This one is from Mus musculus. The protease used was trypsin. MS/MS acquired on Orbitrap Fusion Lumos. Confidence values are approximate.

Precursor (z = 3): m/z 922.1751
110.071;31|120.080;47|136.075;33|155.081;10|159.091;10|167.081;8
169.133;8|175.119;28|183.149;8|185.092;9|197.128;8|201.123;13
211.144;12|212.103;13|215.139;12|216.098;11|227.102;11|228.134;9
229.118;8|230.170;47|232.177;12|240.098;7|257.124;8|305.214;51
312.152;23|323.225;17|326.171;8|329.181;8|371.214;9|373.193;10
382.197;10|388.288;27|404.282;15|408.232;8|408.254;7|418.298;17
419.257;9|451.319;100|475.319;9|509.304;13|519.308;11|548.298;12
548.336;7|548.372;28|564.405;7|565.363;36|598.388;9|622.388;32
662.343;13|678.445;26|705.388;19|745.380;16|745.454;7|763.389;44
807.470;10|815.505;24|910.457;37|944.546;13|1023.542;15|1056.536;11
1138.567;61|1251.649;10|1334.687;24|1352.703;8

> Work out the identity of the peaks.
- imm(H), 110.071
- imm(F), 120.080
- int. LT-H2O, 197.128
- int. TV, 201.123
- int. LT, 215.139
- int. NT, 216.098
- int. VQ, 228.134
- int. LD, 229.118
- int. QQ, 257.124
- whole tag, 305.214
- int. TVQ, 329.181
- y4²⁺, 408.254
- b1, 419.257
- y1, 451.319
- b2, 548.298
- y2-NH3, 548.336
- y2, 565.363
- b3, 662.343
- y3, 678.445
- b4-H2O, 745.380
- b4, 763.389
- y4, 815.505
- b5, 910.457
- y5, 944.546
- b6, 1023.542
- b7, 1138.567
- b8, 1251.649
- b9-H2O, 1334.687
- b9, 1352.703

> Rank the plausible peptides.
[TMTpro]-NENTFLDLTVQQIEHLNK[TMTpro]
Probability correct: 99%
Runners-up: none

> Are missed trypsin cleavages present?
No.

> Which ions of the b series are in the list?
b1, b2, b3, b4, b5, b6, b7, b8 and b9.